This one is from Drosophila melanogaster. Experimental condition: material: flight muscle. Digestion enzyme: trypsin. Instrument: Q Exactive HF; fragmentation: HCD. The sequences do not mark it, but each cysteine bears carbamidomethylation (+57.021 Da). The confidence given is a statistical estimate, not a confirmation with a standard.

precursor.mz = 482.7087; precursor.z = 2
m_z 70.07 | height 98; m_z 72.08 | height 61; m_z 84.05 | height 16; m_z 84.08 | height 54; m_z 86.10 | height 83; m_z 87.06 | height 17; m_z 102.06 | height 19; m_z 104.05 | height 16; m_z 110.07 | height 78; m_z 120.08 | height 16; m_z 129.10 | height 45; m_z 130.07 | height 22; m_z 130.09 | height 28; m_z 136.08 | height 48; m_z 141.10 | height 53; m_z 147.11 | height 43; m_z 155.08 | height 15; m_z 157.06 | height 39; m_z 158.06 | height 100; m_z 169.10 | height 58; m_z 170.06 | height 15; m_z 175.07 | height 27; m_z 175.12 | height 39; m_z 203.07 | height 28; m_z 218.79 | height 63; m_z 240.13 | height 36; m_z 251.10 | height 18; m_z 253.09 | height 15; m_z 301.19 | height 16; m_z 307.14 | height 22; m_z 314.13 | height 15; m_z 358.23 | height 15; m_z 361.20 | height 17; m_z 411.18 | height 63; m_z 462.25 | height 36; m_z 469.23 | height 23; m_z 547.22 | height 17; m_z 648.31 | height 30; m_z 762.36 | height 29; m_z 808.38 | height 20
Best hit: SDNGETWR 90%
Mods: none | Chemical formula: C39H57N13O16 | Theoretical neutral mass: 963.4046 Da | Species: Drosophila melanogaster
Fragment annotation: immonium E-18 at 84.05 | immonium N at 87.06 | immonium E at 102.06 | a2 at 175.07 | y1 at 175.12 | b2 at 203.07 | y2 at 361.20 | y3 at 462.25 | y5 at 648.31 | y6 at 762.36